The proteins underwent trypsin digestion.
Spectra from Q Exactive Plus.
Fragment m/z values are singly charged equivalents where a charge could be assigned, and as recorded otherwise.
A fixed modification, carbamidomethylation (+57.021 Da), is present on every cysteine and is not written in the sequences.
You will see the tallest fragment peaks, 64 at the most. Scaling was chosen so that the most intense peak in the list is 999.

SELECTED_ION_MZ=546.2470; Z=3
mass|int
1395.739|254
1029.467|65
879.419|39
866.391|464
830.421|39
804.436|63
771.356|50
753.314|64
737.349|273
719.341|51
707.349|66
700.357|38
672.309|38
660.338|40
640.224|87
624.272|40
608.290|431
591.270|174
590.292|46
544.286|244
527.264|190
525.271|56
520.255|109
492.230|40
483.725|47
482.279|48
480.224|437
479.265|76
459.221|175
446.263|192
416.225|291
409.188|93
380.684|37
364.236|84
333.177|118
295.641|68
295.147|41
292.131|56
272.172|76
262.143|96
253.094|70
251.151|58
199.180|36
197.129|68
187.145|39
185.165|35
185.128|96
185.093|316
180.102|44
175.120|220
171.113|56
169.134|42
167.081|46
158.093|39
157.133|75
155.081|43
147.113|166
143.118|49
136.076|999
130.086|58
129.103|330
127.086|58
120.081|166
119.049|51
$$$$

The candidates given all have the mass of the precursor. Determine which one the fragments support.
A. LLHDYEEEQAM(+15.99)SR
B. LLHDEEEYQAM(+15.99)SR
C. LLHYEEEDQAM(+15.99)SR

B: LLHDEEEYQAM(+15.99)SR. Number of matched b and y ions: 8 for A, 10 for B and 6 for C.

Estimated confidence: very strong
Assigned peaks:
ion	m/z
imm(Y)	136.076
y1-NH3	158.093
y1	175.120
a2	199.180
int(LH)	251.151
int(HD)	253.094
int(YQ)	292.131
y5-H2O++	295.641
b3	364.236
y3	409.188
y4-CH4SO	416.225
b4	479.265
y4	480.224
y5-CH4SO	544.286
b5-H2O	590.292
y5	608.290
y6-CH4SO	707.349
b6-H2O	719.341
b6	737.349
y12-H2O++	753.314
y6	771.356
b7	866.391
b8	1029.467